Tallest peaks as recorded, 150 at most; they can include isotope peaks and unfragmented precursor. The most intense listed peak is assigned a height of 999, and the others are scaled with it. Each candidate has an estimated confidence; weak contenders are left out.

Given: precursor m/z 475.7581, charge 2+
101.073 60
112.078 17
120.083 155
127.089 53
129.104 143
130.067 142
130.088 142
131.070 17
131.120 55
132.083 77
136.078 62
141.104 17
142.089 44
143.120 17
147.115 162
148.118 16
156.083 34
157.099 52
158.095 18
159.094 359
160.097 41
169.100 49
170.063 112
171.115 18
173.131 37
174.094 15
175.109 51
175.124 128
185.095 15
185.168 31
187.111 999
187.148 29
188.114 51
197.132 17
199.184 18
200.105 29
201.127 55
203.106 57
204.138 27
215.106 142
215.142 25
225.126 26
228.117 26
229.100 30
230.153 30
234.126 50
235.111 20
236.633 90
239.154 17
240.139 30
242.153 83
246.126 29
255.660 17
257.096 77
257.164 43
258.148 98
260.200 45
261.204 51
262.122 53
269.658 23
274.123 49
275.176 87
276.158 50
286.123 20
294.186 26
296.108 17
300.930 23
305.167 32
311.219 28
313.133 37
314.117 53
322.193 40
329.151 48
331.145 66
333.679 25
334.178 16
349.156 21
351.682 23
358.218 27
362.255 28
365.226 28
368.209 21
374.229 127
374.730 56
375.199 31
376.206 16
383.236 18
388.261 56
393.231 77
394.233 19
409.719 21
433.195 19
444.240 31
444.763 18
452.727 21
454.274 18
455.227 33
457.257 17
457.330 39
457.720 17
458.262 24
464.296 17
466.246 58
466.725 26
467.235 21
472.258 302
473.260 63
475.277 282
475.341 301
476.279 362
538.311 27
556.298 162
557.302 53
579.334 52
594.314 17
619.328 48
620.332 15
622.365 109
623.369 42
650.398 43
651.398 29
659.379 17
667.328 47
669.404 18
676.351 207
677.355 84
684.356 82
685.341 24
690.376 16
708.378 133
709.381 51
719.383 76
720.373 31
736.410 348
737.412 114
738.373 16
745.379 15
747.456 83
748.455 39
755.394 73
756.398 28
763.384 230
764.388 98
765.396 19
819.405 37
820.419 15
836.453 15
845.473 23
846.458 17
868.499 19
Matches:
  DVNFSLQK: highly likely
Mods: none; Molecular formula: C42H67N11O14; Monoisotopic mass: 949.4869 Da; Mass error: +15.5 ppm; Cleavages seen: 5 of 7; Protein match: ABC transporter ATP-binding protein (yhcH, A0A1D2JW17); Position in protein: 24-31; Organism: Brochothrix thermosphacta
Peak labels:
m/z 101.073: imm(Q)
m/z 120.083: imm(F)
m/z 129.104: y1-H2O
m/z 130.088: y1-NH3
m/z 147.115: y1
m/z 148.118: y1 M+1
m/z 187.111: a2
m/z 188.114: a2 M+1
m/z 215.106: b2
m/z 257.164: y2-H2O
m/z 258.148: y2-NH3
m/z 275.176: y2
m/z 329.151: b3
m/z 331.145: NFS-H2O internal
m/z 349.156: NFS internal
m/z 388.261: y3
m/z 622.365: y5
m/z 623.369: y5 M+1
m/z 719.383: y6-NH3
m/z 736.410: y6
m/z 737.412: y6 M+1
Probable co-eluting peptide: TTPSVVAFK [z=2] - b2 203.106, y2 294.186, y3 365.226, y4 464.296, y6 650.398, y7 747.456

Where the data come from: The sample: material: bacterial cells; medium: meat simulation medium; time: exponential growth phase. Digestion enzyme: trypsin. Spectra from Q Exactive HF-X, fragmentation method HCD.